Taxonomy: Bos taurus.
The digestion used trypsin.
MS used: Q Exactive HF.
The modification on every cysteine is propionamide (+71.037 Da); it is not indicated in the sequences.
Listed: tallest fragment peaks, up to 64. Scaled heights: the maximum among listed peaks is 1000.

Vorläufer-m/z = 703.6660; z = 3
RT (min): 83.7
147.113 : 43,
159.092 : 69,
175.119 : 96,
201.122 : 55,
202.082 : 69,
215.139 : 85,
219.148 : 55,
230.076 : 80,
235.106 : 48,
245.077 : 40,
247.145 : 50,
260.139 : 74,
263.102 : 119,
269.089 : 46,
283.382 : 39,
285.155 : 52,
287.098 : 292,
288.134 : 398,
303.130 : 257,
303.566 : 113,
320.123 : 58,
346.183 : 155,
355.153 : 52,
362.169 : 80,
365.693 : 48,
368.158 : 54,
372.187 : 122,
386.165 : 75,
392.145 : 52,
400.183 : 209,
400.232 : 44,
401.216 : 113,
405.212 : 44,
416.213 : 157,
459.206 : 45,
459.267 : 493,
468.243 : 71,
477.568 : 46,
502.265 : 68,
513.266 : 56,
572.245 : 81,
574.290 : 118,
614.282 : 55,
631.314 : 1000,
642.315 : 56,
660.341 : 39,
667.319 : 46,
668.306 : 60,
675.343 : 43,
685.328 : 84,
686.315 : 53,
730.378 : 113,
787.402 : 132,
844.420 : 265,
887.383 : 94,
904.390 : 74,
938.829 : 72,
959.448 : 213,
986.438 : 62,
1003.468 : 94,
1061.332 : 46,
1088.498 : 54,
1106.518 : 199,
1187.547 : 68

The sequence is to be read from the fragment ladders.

The neutral mass calculated from the precursor m/z 703.6660 and charge 3+ is 2107.976 Da.

From the C-terminus, the y series, with water plus one proton (19.018) as its origin:
y1 175.119: +156.101 = R
y3 346.183: +171.064 = a gap that may be G + N (this step gives no order)
y4 459.267: +113.084 = L/I
y5 574.290: +115.023 = D
y6 631.314: +57.024 = G
y7 730.378: +99.064 = V
y8 787.402: +57.024 = G
y9 844.420: +57.018 = G
y10 959.448: +115.028 = D
y11 1106.518: +147.070 = F
From the end of the y ladder to the whole peptide (MH+): 1002.47 = a gap that this step does not resolve

Reading the b ions from the N-terminus, with a proton (1.007) as the start:
b ion 287.098: +286.091 = a gap that this step does not resolve
b ion 400.183: +113.085 = L/I
b ion 513.266: +113.083 = L/I
b ion 642.315: +129.049 = E
b ion 1003.468: +361.153 = a gap that this step does not resolve

These steps get as far as [gap 286.091]LLE[gap 361.153]FDGGVGDL[gap 171.064]R, leaving the gaps open. L is written for L/I.

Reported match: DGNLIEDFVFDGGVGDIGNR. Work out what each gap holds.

DGN weighs 286.091, for the gap of 286.091.
DFV weighs 361.164, for the gap of 361.153.
GN weighs 171.064, for the gap of 171.064.
The peptide's calculated mass is 2107.981 Da.

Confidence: 99%
Matched peaks:
175.119: y1 +R
346.183: y3 +GN
459.267: y4 +I
574.290: y5 +D
631.314: y6 +G
730.378: y7 +V
365.693: y7^2
787.402: y8 +G
844.420: y9 +G
959.448: y10 +D
1106.518: y11 +F
287.098: b3 +DGN
400.183: b4 +L
513.266: b5 +I
642.315: b6 +E
904.390: b8 +DF
1003.468: b9 +V
614.282: y6-NH3
1088.498: y11-H2O
269.089: b3-H2O
887.383: b8-NH3
986.438: b9-NH3
372.187: a4
219.148: int. FV-CO
230.076: int. DGG
235.106: int. DF-CO
245.077: int. ED
247.145: int. FV
263.102: int. DF
285.155: int. GNL
320.123: int. FDG
362.169: int. DFV
392.145: int. EDF